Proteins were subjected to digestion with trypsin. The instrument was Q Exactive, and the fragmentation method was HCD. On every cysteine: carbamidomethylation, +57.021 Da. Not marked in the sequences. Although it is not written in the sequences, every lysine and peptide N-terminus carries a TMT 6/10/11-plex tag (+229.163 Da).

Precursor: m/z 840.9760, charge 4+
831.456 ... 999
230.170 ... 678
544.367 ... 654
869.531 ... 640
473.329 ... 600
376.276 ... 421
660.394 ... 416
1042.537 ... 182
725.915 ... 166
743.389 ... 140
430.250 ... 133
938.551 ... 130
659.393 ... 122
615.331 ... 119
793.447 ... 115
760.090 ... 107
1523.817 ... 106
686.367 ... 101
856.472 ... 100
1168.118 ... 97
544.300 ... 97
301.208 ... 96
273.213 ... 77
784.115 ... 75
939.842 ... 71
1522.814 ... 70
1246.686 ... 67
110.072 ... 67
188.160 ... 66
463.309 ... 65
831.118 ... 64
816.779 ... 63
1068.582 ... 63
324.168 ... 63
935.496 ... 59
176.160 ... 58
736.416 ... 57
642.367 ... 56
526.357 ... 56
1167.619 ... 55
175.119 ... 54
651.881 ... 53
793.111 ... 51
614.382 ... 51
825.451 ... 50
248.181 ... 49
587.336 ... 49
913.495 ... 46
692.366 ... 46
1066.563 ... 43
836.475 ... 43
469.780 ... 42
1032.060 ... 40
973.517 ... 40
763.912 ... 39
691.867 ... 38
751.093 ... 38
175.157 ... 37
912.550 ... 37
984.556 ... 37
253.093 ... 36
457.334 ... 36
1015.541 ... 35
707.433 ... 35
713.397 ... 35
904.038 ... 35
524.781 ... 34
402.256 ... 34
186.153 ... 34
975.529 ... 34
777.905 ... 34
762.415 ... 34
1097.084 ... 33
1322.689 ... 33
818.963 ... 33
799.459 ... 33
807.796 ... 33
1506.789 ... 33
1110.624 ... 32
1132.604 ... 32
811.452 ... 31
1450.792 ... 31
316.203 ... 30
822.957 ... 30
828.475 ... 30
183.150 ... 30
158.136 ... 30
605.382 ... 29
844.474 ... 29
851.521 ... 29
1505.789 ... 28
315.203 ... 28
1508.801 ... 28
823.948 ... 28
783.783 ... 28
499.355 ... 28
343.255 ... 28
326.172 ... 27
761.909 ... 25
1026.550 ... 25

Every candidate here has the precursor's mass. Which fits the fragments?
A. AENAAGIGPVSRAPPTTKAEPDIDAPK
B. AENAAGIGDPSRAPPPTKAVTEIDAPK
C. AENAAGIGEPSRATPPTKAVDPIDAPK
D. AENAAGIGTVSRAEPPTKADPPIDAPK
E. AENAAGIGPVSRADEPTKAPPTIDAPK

C (AENAAGIGEPSRATPPTKAVDPIDAPK).

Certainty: near certain, 99%
Peak assignments: 230.17 [whole tag], 273.21 [a(1)], 301.21 [b(1)], 326.17 [int(DPI)], 376.28 [y(1)], 402.26 [a(2)], 430.25 [b(2)], 473.33 [y(2)], 526.36 [y(3)-H2O], 544.37 [y(3)], 587.34 [a(4)], 615.33 [b(4)], 642.37 [y(4)-NH3], 659.39 [y(4)], 660.39 [y(15)(3+)], 686.37 [b(5)], 691.87 [b(12)(2+)], 692.37 [b(12)(2+) iso1], 736.42 [b(18)(3+)], 743.39 [b(6)], 760.09 [b(19)(3+)], 777.91 [b(14)(2+)], 793.11 [b(20)(3+)], 793.45 [b(20)(3+) iso1], 828.48 [a(7)], 831.46 [b(21)(3+)], 836.48 [p-H2O(4+)], 851.52 [y(6)-H2O], 856.47 [b(7)], 869.53 [y(6)], 904.04 [y(13)(2+)], 913.50 [b(8)], 939.84 [b(24)(3+)], 984.56 [y(7)], 1042.54 [b(9)], 1246.69 [b(21)(2+)]